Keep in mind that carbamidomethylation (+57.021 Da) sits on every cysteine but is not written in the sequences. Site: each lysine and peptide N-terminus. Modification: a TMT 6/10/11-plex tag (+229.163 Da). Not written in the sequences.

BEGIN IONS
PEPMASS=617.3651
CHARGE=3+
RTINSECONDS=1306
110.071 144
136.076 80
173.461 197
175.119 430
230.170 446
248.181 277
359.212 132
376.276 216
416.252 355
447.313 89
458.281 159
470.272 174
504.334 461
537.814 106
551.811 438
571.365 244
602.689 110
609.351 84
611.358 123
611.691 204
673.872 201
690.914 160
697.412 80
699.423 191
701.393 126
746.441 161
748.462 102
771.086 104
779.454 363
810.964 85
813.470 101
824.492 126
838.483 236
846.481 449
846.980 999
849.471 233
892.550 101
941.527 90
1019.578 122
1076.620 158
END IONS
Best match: EVLQNQLGIRPPTR
Posterior probability: 90%
Other candidates: EKDAAEMLGAK [5%]
More than one peptide fits the precursor and some of the fragments.
Mods: only the fixed ones | Molecular formula: C78[13C]4H141N24[15N]O23 | Mass error: -0.1 ppm | Intensity explained: 38% | Cleavages seen: 8 of 13 | Residues whose order the peaks leave open: L7-R10, P11-T13
Fragment ions for the first candidate: 175.12 is y(1); 470.27 is y(4); 746.44 is y(13)^2+; 359.21 is b(1); 458.28 is b(2); 571.37 is b(3); 699.42 is b(4); 813.47 is b(5); 941.53 is b(6); 690.91 is b(10)^2+; 838.48 is b(13)^2+; 609.35 is y(5)-NH3; 779.45 is y(7)-NH3; 611.36 is precursor-H2O^3+; 611.69 is precursor-NH3^3+; 230.17 is tag ion

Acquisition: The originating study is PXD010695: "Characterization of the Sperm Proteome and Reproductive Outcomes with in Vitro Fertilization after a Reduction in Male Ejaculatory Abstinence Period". Sample source (organism): Homo sapiens. The sample: material: sperm from semen; clinical group: normal. Digestion: trypsin. Spectra were acquired by HCD fragmentation; the instrument was Orbitrap Fusion.